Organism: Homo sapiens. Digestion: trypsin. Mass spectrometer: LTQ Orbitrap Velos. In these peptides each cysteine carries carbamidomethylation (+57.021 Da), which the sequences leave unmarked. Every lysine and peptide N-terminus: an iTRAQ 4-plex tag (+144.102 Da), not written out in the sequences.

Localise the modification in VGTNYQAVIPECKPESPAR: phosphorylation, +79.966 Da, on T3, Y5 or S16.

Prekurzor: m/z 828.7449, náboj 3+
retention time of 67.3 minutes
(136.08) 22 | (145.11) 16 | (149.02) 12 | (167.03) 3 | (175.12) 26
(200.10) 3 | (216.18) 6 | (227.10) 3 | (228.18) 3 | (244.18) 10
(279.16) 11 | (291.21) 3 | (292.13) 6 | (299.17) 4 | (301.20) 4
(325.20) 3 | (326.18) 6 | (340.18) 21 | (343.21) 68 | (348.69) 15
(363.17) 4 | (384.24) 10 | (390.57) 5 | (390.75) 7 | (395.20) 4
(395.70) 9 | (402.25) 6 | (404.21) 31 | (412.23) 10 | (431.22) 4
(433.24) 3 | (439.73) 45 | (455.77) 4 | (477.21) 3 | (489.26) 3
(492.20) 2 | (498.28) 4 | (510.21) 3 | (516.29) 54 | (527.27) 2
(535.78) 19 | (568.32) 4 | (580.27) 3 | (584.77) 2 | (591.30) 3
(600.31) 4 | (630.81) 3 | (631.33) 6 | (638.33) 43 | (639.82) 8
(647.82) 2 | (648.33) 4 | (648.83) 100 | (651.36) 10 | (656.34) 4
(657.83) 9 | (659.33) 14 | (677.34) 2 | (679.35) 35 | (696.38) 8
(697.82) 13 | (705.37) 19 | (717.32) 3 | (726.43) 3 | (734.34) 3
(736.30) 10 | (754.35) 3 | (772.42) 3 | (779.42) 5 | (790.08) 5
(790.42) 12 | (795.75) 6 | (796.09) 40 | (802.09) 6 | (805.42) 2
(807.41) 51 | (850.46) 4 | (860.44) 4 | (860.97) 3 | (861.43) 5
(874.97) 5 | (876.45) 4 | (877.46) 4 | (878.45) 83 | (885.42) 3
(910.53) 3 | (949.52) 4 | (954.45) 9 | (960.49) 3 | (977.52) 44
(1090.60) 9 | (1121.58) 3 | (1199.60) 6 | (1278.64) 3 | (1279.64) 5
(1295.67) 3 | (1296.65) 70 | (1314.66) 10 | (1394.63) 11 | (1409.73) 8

The peptide is VGTNYQAVIPECKPES[Phospho]PAR, with the modification on S16. Take b(6)+ at 807.41, b(7)+ at 878.45 and b(8)+ at 977.52: this evidence fits S16 and not Y5. Localization to S16 is in line with b(4)+ at 516.29, b(6)+ at 807.41 and b(7)+ at 878.45; localization to T3 is not.

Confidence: confident, 99%
Matched peaks: 648.83 -> y(10)-H3PO4++; 878.45 -> b(7)+; 1296.65 -> y(10)-H3PO4+; 343.21 -> y(3)+; 516.29 -> b(4)+; 807.41 -> b(6)+; 977.52 -> b(8)+; 638.33 -> y(6)-H3PO4+; 796.09 -> precursor-H3PO4+++; 679.35 -> b(5)+; 175.12 -> y(1)+; 136.08 -> imm Y; 535.78 -> y(8)-H3PO4++; 705.37 -> y(11)-H3PO4++; 145.11 -> tag ion; 659.33 -> internal-PECK; 697.82 -> y(10)++; 790.42 -> y(13)-H3PO4++; 1394.63 -> y(10)+; 736.30 -> y(6)+; 651.36 -> a(5)+; 244.18 -> b(1)+; 412.23 -> y(4)-H3PO4+; 384.24 -> b(3)-H2O+; 1090.60 -> b(9)+; 1409.73 -> y(11)-H3PO4+; 326.18 -> y(3)-NH3+; 1199.60 -> y(9)-H3PO4+; 216.18 -> a(1)+; 292.13 -> internal-YQ; 402.25 -> b(3)+; 779.42 -> a(6)+; 861.43 -> b(7)-NH3+; 874.97 -> b(13)++; 363.17 -> internal-YQA; 455.77 -> y(7)-H3PO4++; 498.28 -> b(4)-H2O+; 600.31 -> y(9)-H3PO4++; 299.17 -> internal-QAV; 850.46 -> a(7)+; 949.52 -> a(8)+; 301.20 -> b(2)+; 860.44 -> b(7)-H2O+; 960.49 -> b(8)-NH3+; 325.20 -> y(3)-H2O+; 227.10 -> internal-PE; 754.35 -> y(11)++; 200.10 -> internal-QA; 433.24 -> internal-CK; 885.42 -> internal-PECKPE; 910.53 -> y(7)-H3PO4+; 477.21 -> internal-NYQA; 510.21 -> y(4)+; 584.77 -> y(8)++; 492.20 -> y(4)-H2O+